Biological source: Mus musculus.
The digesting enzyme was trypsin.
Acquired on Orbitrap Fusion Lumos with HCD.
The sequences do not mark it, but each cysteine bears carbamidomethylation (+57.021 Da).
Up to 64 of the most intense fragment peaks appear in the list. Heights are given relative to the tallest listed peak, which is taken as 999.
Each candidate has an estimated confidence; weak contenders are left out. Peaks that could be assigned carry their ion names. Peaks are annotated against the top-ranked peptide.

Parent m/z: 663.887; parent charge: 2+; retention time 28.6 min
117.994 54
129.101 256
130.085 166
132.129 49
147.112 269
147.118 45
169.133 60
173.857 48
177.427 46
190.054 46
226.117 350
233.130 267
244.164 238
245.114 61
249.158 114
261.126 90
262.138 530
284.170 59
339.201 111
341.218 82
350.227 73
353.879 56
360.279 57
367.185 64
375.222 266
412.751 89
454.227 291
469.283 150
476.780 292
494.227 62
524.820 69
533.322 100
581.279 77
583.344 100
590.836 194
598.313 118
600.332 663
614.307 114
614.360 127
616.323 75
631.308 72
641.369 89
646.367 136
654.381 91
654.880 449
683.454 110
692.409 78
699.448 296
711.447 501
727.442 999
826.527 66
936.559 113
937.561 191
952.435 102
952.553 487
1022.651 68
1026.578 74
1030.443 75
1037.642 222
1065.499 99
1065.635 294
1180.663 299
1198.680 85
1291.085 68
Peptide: no peptide assigned
Observed mass: 1325.759 Da